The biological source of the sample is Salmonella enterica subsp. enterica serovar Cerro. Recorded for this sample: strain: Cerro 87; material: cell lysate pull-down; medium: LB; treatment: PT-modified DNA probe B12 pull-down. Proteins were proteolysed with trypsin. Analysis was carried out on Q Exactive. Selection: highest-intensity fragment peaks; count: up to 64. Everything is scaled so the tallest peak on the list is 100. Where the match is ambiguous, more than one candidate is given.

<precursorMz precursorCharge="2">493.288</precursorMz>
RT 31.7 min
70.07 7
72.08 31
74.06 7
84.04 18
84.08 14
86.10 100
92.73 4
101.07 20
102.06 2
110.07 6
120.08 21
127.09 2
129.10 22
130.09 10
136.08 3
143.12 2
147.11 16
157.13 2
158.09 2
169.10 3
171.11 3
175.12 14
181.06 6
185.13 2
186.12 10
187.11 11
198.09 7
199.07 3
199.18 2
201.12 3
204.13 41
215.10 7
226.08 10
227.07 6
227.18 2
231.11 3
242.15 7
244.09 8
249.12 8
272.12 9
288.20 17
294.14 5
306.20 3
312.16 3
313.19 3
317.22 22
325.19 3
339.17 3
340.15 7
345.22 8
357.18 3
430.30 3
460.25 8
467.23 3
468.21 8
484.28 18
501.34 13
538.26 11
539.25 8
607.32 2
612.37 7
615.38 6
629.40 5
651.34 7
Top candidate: QDLQALLGK
Assignment confidence: 99%
PTMs: none
Chemical formula: C43H76N12O14
Calculated mass: 984.5604 Da
Matched intensity: 66%
Bonds covered: 7 of 8
Precursor neutral mass: 984.561 Da
Residues the ladder does not order: Q1-D2
Annotation: 84.04 (imm(Q-NH3)), 84.08 (imm(K-NH3)), 86.10 (imm(L/I)), 101.07 (a1), 129.10 (y1-H2O), 130.09 (y1-NH3), 143.12 (int(LG-CO)), 147.11 (y1), 157.13 (int(AL-CO)), 171.11 (int(LG)), 185.13 (int(AL)), 186.12 (y2-H2O), 187.11 (y2-NH3), 199.18 (int(LL-CO)), 204.13 (y2), 226.08 (b2-H2O), 227.07 (b2-NH3), 227.18 (int(LL)), 242.15 (int(LQ)), 244.09 (b2), 313.19 (int(LQA)), 317.22 (y3), 339.17 (b3-H2O), 340.15 (b3-NH3), 357.18 (b3), 430.30 (y4), 467.23 (b4-H2O), 468.21 (b4-NH3), 484.28 (prec-H2O^2+), 501.34 (y5), 538.26 (b5-H2O), 612.37 (y6-NH3), 629.40 (y6), 651.34 (b6-H2O)